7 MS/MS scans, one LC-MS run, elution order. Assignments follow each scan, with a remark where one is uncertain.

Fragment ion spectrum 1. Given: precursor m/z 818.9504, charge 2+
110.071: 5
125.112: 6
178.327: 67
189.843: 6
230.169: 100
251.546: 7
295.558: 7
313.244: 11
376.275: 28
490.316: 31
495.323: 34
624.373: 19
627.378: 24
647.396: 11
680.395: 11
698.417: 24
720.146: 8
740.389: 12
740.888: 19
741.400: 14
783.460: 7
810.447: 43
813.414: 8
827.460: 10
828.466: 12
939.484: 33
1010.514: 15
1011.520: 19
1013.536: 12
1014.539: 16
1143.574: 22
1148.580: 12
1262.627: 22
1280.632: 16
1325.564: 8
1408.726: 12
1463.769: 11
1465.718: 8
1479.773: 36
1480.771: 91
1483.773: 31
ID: K[TMT6plex]HEWEAHNK[TMT6plex] - fairly confident or [TMT6plex]-KHEWEAHNK[TMT6plex] - doubtful
Localization is not certain.
PTMs: a TMT 6/10/11-plex tag on K1 and a TMT 6/10/11-plex tag on K9 | Molecular formula: C68[13C]8H115N19[15N]2O19 | Share of listed intensity explained: 47% | Order taken from the database: K1-H2
Fragment ions (best match):
110.071: 5 <imm H>
125.112: 6 <?>
178.327: 67 <?>
189.843: 6 <?>
230.169: 100 <tag ion>
251.546: 7 <?>
295.558: 7 <?>
313.244: 11 <?>
376.275: 28 <y1>
490.316: 31 <y2>
495.323: 34 <b2>
624.373: 19 <b3>
627.378: 24 <y3>
647.396: 11 <?>
680.395: 11 <?>
698.417: 24 <y4>
720.146: 8 <?>
740.389: 12 <?>
740.888: 19 <?>
741.400: 14 <?>
783.460: 7 <?>
810.447: 43 <b4>
813.414: 8 <?>
827.460: 10 <y5>
828.466: 12 <?>
939.484: 33 <b5>
1010.514: 15 <b6>
1011.520: 19 <b6 M+1>
1013.536: 12 <y6>
1014.539: 16 <?>
1143.574: 22 <?>
1148.580: 12 <?>
1262.627: 22 <y8-NH3>
1280.632: 16 <?>
1325.564: 8 <?>
1408.726: 12 <?>
1463.769: 11 <?>
1465.718: 8 <?>
1479.773: 36 <?>
1480.771: 91 <?>
1483.773: 31 <?>

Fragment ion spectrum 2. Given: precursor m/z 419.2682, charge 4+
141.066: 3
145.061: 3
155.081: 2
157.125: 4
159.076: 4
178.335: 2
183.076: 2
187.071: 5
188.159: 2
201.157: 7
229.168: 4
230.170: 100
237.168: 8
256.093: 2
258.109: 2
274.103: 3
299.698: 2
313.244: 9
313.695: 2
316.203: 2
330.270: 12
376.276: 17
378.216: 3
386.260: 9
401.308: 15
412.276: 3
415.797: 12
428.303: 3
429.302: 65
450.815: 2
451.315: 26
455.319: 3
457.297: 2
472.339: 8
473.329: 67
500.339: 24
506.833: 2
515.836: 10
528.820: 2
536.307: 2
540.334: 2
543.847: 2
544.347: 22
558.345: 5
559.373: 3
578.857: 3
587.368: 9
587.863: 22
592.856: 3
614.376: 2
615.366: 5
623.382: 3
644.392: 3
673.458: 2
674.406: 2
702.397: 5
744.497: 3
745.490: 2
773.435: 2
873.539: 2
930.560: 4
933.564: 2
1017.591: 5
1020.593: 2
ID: K[TMT6plex]AASGEAK[TMT6plex]PK[TMT6plex] - confident
PTMs: a TMT 6/10/11-plex tag on K1, a TMT 6/10/11-plex tag on K8 and a TMT 6/10/11-plex tag on K10 | Molecular formula: C66[13C]12H135N16[15N]3O20 | Share of listed intensity explained: 85% | Order taken from the database: K1-A2
Fragment ions:
141.066: 3 <int. AS-H2O>
145.061: 3 <int. SG>
155.081: 2 <?>
157.125: 4 <?>
159.076: 4 <int. AS>
178.335: 2 <?>
183.076: 2 <?>
187.071: 5 <int. GE>
188.159: 2 <?>
201.157: 7 <?>
229.168: 4 <?>
230.170: 100 <tag ion>
237.168: 8 <y2++>
256.093: 2 <int. SGE-H2O>
258.109: 2 <int. GEA>
274.103: 3 <int. SGE>
299.698: 2 <?>
313.244: 9 <?>
313.695: 2 <b5-H2O++>
316.203: 2 <?>
330.270: 12 <a1>
376.276: 17 <y1>
378.216: 3 <b6-H2O++>
386.260: 9 <?>
401.308: 15 <a2>
412.276: 3 <b2-NH3>
415.797: 12 <y3++>
428.303: 3 <?>
429.302: 65 <b2>
450.815: 2 <?>
451.315: 26 <y4++>
455.319: 3 <y2-H2O>
457.297: 2 <?>
472.339: 8 <a3>
473.329: 67 <y2>
500.339: 24 <b3>
506.833: 2 <y5-H2O++>
515.836: 10 <y5++>
528.820: 2 <?>
536.307: 2 <?>
540.334: 2 <int. EAK[TMT6plex]-H2O>
543.847: 2 <?>
544.347: 22 <y6++>
558.345: 5 <int. EAK[TMT6plex]>
559.373: 3 <a4>
578.857: 3 <y7-H2O++>
587.368: 9 <b4>
587.863: 22 <y7++>
592.856: 3 <b8-NH3++>
614.376: 2 <y8-H2O++>
615.366: 5 <int. GEAK[TMT6plex]>
623.382: 3 <y8++>
644.392: 3 <b5>
673.458: 2 <?>
674.406: 2 <?>
702.397: 5 <?>
744.497: 3 <?>
745.490: 2 <?>
773.435: 2 <b6>
873.539: 2 <?>
930.560: 4 <?>
933.564: 2 <?>
1017.591: 5 <?>
1020.593: 2 <?>

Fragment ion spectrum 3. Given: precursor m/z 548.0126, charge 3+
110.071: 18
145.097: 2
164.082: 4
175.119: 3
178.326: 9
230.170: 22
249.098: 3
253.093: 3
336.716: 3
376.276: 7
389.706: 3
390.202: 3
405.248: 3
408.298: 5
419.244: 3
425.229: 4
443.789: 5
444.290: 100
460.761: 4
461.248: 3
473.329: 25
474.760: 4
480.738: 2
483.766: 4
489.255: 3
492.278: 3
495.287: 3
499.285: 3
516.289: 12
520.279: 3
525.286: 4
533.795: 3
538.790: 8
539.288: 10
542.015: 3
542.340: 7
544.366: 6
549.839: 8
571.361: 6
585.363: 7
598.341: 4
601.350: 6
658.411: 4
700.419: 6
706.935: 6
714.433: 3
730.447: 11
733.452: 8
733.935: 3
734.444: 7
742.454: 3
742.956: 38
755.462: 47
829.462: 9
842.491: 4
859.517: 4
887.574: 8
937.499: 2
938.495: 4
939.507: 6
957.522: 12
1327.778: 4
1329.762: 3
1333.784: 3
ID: [TMT6plex]-KGK[TMT6plex]DPNAPK[TMT6plex] - tentative or K[TMT6plex]GK[TMT6plex]DPNAPK[TMT6plex] - doubtful
Localization is not certain.
Fragment ions (best match):
110.071: 18 <?>
145.097: 2 <?>
164.082: 4 <?>
175.119: 3 <?>
178.326: 9 <?>
230.170: 22 <tag ion>
249.098: 3 <?>
253.093: 3 <?>
336.716: 3 <?>
376.276: 7 <y1>
389.706: 3 <?>
390.202: 3 <?>
405.248: 3 <?>
408.298: 5 <?>
419.244: 3 <?>
425.229: 4 <?>
443.789: 5 <?>
444.290: 100 <b4++>
460.761: 4 <?>
461.248: 3 <?>
473.329: 25 <y2>
474.760: 4 <?>
480.738: 2 <?>
483.766: 4 <?>
489.255: 3 <?>
492.278: 3 <?>
495.287: 3 <?>
499.285: 3 <?>
516.289: 12 <?>
520.279: 3 <?>
525.286: 4 <?>
533.795: 3 <?>
538.790: 8 <?>
539.288: 10 <?>
542.015: 3 <prec-H2O+++>
542.340: 7 <prec-NH3+++>
544.366: 6 <y3>
549.839: 8 <b6++>
571.361: 6 <?>
585.363: 7 <b7++>
598.341: 4 <?>
601.350: 6 <?>
658.411: 4 <y4>
700.419: 6 <?>
706.935: 6 <?>
714.433: 3 <?>
730.447: 11 <?>
733.452: 8 <?>
733.935: 3 <?>
734.444: 7 <?>
742.454: 3 <?>
742.956: 38 <?>
755.462: 47 <y5>
829.462: 9 <?>
842.491: 4 <?>
859.517: 4 <?>
887.574: 8 <b4>
937.499: 2 <?>
938.495: 4 <?>
939.507: 6 <?>
957.522: 12 <?>
1327.778: 4 <?>
1329.762: 3 <?>
1333.784: 3 <?>

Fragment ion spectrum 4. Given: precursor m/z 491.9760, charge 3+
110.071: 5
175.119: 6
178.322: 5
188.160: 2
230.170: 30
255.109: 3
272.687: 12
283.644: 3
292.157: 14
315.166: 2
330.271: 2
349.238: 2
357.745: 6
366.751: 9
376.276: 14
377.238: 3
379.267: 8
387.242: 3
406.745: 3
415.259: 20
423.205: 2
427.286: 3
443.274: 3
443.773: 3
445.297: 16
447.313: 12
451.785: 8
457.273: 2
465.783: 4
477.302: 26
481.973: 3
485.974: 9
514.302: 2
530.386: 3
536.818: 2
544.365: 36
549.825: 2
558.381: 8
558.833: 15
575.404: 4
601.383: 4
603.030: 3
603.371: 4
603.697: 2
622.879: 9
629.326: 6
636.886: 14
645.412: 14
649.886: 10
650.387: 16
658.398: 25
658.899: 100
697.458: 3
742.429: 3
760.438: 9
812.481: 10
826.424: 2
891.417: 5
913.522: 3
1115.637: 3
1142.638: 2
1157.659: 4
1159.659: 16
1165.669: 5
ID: [TMT6plex]-KSIRDTPAK[TMT6plex] - fairly confident
PTMs: a TMT 6/10/11-plex tag on the N-terminus and a TMT 6/10/11-plex tag on K9 | Molecular formula: C59[13C]8H118N16[15N]2O18 | Share of listed intensity explained: 41% | Order taken from the database: none
Fragment ions:
110.071: 5 <?>
175.119: 6 <?>
178.322: 5 <?>
188.160: 2 <?>
230.170: 30 <tag ion>
255.109: 3 <?>
272.687: 12 <y3++>
283.644: 3 <?>
292.157: 14 <?>
315.166: 2 <?>
330.271: 2 <a1>
349.238: 2 <?>
357.745: 6 <b4++>
366.751: 9 <?>
376.276: 14 <y1>
377.238: 3 <?>
379.267: 8 <?>
387.242: 3 <?>
406.745: 3 <b5-NH3++>
415.259: 20 <b5++>
423.205: 2 <?>
427.286: 3 <b2-H2O>
443.274: 3 <?>
443.773: 3 <?>
445.297: 16 <b2>
447.313: 12 <y2>
451.785: 8 <?>
457.273: 2 <b6-NH3++>
465.783: 4 <b6++>
477.302: 26 <?>
481.973: 3 <?>
485.974: 9 <prec-H2O+++>
514.302: 2 <?>
530.386: 3 <a3>
536.818: 2 <?>
544.365: 36 <y3>
549.825: 2 <b8++>
558.381: 8 <b3>
558.833: 15 <y8++>
575.404: 4 <?>
601.383: 4 <?>
603.030: 3 <?>
603.371: 4 <?>
603.697: 2 <?>
622.879: 9 <?>
629.326: 6 <?>
636.886: 14 <?>
645.412: 14 <y4>
649.886: 10 <?>
650.387: 16 <?>
658.398: 25 <?>
658.899: 100 <?>
697.458: 3 <b4-NH3>
742.429: 3 <y5-H2O>
760.438: 9 <y5>
812.481: 10 <b5-NH3>
826.424: 2 <?>
891.417: 5 <?>
913.522: 3 <b6-NH3>
1115.637: 3 <?>
1142.638: 2 <?>
1157.659: 4 <?>
1159.659: 16 <?>
1165.669: 5 <?>

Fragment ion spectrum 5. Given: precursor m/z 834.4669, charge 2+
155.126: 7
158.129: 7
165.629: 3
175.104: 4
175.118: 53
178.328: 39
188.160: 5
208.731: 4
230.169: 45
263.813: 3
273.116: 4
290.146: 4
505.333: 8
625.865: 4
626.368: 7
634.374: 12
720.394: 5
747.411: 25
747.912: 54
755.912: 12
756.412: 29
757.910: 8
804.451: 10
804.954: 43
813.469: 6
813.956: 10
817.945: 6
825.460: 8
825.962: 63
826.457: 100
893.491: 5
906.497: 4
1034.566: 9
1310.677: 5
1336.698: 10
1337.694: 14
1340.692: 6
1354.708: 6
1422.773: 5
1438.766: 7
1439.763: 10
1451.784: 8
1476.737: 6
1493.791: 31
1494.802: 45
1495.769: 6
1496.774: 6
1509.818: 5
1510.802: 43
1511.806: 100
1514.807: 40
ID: K[TMT6plex]FEQMK[TMT6plex]QDR - tentative or [TMT6plex]-KFEQMK[TMT6plex]QDR - doubtful
Localization is not certain.
Fragment ions (best match):
155.126: 7 <?>
158.129: 7 <?>
165.629: 3 <?>
175.104: 4 <?>
175.118: 53 <y1>
178.328: 39 <?>
188.160: 5 <?>
208.731: 4 <?>
230.169: 45 <tag ion>
263.813: 3 <?>
273.116: 4 <y2-NH3>
290.146: 4 <y2>
505.333: 8 <b2>
625.865: 4 <b6++>
626.368: 7 <?>
634.374: 12 <b3>
720.394: 5 <?>
747.411: 25 <b8++>
747.912: 54 <?>
755.912: 12 <?>
756.412: 29 <?>
757.910: 8 <?>
804.451: 10 <?>
804.954: 43 <?>
813.469: 6 <?>
813.956: 10 <?>
817.945: 6 <?>
825.460: 8 <prec-H2O++>
825.962: 63 <prec-NH3++>
826.457: 100 <prec-NH3++ M+1>
893.491: 5 <b5>
906.497: 4 <y5>
1034.566: 9 <y6>
1310.677: 5 <y8>
1336.698: 10 <?>
1337.694: 14 <?>
1340.692: 6 <?>
1354.708: 6 <?>
1422.773: 5 <?>
1438.766: 7 <?>
1439.763: 10 <?>
1451.784: 8 <?>
1476.737: 6 <?>
1493.791: 31 <b8>
1494.802: 45 <b8 M+1>
1495.769: 6 <?>
1496.774: 6 <?>
1509.818: 5 <?>
1510.802: 43 <?>
1511.806: 100 <?>
1514.807: 40 <?>

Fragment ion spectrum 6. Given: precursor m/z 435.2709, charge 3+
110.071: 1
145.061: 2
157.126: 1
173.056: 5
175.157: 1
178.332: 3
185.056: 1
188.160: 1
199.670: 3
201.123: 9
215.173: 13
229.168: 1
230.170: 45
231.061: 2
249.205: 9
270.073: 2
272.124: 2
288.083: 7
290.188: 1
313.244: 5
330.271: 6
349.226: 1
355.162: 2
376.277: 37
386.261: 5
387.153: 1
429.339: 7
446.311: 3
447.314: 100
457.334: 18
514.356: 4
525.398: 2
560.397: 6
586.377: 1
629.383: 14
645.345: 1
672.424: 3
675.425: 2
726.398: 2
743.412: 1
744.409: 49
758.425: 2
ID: K[TMT6plex]VGDDIAK[TMT6plex] - fairly confident
PTMs: a TMT 6/10/11-plex tag on K1 and a TMT 6/10/11-plex tag on K8 | Molecular formula: C52[13C]8H104N12[15N]2O17 | Share of listed intensity explained: 81% | Order taken from the database: K1-V2
Fragment ions:
110.071: 1 <?>
145.061: 2 <int. GD-CO>
157.126: 1 <?>
173.056: 5 <int. GD>
175.157: 1 <?>
178.332: 3 <?>
185.056: 1 <?>
188.160: 1 <?>
199.670: 3 <?>
201.123: 9 <?>
215.173: 13 <?>
229.168: 1 <b2++>
230.170: 45 <tag ion>
231.061: 2 <int. DD>
249.205: 9 <?>
270.073: 2 <?>
272.124: 2 <int. VGD>
288.083: 7 <int. GDD>
290.188: 1 <?>
313.244: 5 <?>
330.271: 6 <a1>
349.226: 1 <?>
355.162: 2 <?>
376.277: 37 <y1>
386.261: 5 <?>
387.153: 1 <int. VGDD>
429.339: 7 <a2>
446.311: 3 <?>
447.314: 100 <y2>
457.334: 18 <b2>
514.356: 4 <b3>
525.398: 2 <?>
560.397: 6 <y3>
586.377: 1 <?>
629.383: 14 <b4>
645.345: 1 <?>
672.424: 3 <?>
675.425: 2 <y4>
726.398: 2 <b5-H2O>
743.412: 1 <?>
744.409: 49 <b5>
758.425: 2 <?>

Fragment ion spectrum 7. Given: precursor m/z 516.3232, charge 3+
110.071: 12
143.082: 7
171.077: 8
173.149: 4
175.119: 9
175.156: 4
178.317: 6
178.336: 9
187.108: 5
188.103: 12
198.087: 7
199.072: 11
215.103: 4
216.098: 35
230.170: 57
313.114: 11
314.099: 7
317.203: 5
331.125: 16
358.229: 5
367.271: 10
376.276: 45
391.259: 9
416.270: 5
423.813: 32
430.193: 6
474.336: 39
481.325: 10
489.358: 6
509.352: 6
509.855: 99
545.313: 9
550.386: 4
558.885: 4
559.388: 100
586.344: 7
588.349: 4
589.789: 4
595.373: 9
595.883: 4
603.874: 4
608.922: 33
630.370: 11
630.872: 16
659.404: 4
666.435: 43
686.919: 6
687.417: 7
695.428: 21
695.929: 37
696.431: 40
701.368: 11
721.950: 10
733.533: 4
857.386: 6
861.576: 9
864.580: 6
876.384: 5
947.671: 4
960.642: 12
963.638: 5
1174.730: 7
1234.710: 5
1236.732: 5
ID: NTDVVATLK[TMT6plex]K[TMT6plex] - confident
PTMs: a TMT 6/10/11-plex tag on K9 and a TMT 6/10/11-plex tag on K10 | Molecular formula: C63[13C]8H125N15[15N]2O20 | Share of listed intensity explained: 62% | Order taken from the database: N1-T2
Fragment ions:
110.071: 12 <?>
143.082: 7 <?>
171.077: 8 <?>
173.149: 4 <?>
175.119: 9 <?>
175.156: 4 <?>
178.317: 6 <?>
178.336: 9 <?>
187.108: 5 <int. DV-CO>
188.103: 12 <a2>
198.087: 7 <b2-H2O>
199.072: 11 <b2-NH3>
215.103: 4 <int. DV>
216.098: 35 <b2>
230.170: 57 <tag ion>
313.114: 11 <b3-H2O>
314.099: 7 <b3-NH3>
317.203: 5 <?>
331.125: 16 <b3>
358.229: 5 <?>
367.271: 10 <y2++>
376.276: 45 <y1>
391.259: 9 <?>
416.270: 5 <?>
423.813: 32 <y3++>
430.193: 6 <b4>
474.336: 39 <y4++>
481.325: 10 <?>
489.358: 6 <?>
509.352: 6 <?>
509.855: 99 <y5++>
545.313: 9 <?>
550.386: 4 <y6-H2O++>
558.885: 4 <?>
559.388: 100 <y6++>
586.344: 7 <b9++>
588.349: 4 <?>
589.789: 4 <?>
595.373: 9 <?>
595.883: 4 <?>
603.874: 4 <?>
608.922: 33 <y7++>
630.370: 11 <?>
630.872: 16 <?>
659.404: 4 <?>
666.435: 43 <y8++>
686.919: 6 <?>
687.417: 7 <?>
695.428: 21 <?>
695.929: 37 <?>
696.431: 40 <?>
701.368: 11 <?>
721.950: 10 <?>
733.533: 4 <y2>
857.386: 6 <?>
861.576: 9 <?>
864.580: 6 <?>
876.384: 5 <?>
947.671: 4 <y4>
960.642: 12 <?>
963.638: 5 <?>
1174.730: 7 <?>
1234.710: 5 <?>
1236.732: 5 <?>

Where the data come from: The origin of the sample is Homo sapiens. Sample conditions: material: cultured cells. Proteolysis was carried out with trypsin. Instrument and fragmentation method: Orbitrap Fusion Lumos, HCD.